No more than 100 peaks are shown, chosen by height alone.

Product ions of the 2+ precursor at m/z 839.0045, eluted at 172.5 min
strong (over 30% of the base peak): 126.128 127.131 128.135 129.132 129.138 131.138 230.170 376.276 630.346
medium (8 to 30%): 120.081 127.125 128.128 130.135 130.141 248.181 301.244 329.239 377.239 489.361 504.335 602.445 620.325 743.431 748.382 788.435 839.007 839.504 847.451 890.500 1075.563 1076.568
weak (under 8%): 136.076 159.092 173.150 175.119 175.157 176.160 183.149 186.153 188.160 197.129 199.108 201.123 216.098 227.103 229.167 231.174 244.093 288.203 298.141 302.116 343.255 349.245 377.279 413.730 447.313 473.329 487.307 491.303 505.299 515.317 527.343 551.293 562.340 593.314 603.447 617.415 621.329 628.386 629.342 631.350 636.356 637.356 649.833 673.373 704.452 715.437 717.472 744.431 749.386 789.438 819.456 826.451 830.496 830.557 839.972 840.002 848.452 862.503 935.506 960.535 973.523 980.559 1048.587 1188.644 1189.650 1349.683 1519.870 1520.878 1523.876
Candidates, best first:
1. (tmt)-FQDQVLDLLK(tmt) - firm, 99%
Mods: a TMT 6/10/11-plex tag on the N-terminus and a TMT 6/10/11-plex tag on K10
Molecular formula: C72[13C]8H131N15[15N]2O21
Error: +1.8 ppm
Backbone bonds with an ion: 9 of 9
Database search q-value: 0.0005
Source protein: Fanconi anemia group I protein (FANCI, Q9NVI1)
Taxon: Homo sapiens
Observed mass: 1675.994 Da
What each peak is:
whole tag: 230.170
reporter ion: 131.138
y1: 376.276
reporter ion: 127.131
reporter ion: 128.135
reporter ion: 129.132
reporter ion: 129.138
reporter ion: 126.128
reporter ion: 128.128
reporter ion: 130.135
reporter ion: 130.141
b3: 620.325
precursor++ 13C: 839.504
precursor++: 839.007
reporter ion: 127.125
b7: 1075.563
F immonium: 120.081
y3: 602.445
b4: 748.382
b1: 377.239
b7 13C: 1076.568
b5: 847.451
y2: 489.361
y1 13C: 377.279
a1: 349.245
b3 13C: 621.329
b8: 1188.644
b2: 505.299
whole tag 13C: 231.174
y5: 830.557
y3 13C: 603.447
y4: 717.472
b6: 960.535
a5: 819.456
precursor++ 13C2: 840.002
precursor-NH3++: 830.496
b4 13C: 749.386
b5 13C: 848.452
b8 13C: 1189.650

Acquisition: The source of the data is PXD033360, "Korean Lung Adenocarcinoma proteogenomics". Organism: Homo sapiens. Experimental condition: material: lung tissue; clinical group: never-smoker lung adenocarcinoma without EGFR or ALK alteration; extract: tryptic peptides, high-pH reversed-phase fraction, global proteome; fraction: 7. Digestion: trypsin. The spectra come from Q Exactive, and fragmentation was by HCD.